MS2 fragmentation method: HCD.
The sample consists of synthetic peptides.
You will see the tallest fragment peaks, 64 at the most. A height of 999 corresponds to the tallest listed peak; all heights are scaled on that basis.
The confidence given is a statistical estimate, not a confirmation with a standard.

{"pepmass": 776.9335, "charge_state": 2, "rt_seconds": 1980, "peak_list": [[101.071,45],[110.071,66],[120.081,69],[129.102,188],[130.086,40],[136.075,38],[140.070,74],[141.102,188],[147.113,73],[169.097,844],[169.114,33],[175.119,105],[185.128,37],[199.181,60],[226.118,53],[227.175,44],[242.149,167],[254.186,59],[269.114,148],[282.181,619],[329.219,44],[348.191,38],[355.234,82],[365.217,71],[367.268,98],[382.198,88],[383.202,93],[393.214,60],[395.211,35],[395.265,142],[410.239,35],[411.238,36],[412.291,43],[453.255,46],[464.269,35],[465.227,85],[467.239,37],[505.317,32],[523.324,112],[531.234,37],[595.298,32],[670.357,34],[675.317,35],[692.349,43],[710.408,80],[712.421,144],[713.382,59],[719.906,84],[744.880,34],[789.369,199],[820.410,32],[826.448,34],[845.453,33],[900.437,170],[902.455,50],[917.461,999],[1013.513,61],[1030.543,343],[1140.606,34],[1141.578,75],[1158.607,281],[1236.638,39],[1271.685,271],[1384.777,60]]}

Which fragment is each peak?
147.11 = y1 +K; 692.35 = y6; 820.41 = y7 +Q; 917.46 = y8 +P; 1030.54 = y9 +L; 1158.61 = y10 +Q; 1271.69 = y11 +L; 1384.78 = y12 +I; 169.10 = b2 +PA; 282.18 = b3 +I; 395.27 = b4 +L; 523.32 = b5 +Q; 129.10 = y1-18; 130.09 = y1-17; 675.32 = y6-17; 900.44 = y8-17; 1013.51 = y9-17; 1141.58 = y10-17; 505.32 = b5-18; 141.10 = a2; 254.19 = a3; 367.27 = a4; 185.13 = int AI; 199.18 = int IL-28; 226.12 = int PQ; 227.18 = int IL; 242.15 = int LQ; 355.23 = int ILQ; 410.24 = int LPQA; 453.26 = int PQAR; 101.07 = Imm-Q

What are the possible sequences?
1. PAILQLPQARSC(cam)AK, probability 0.99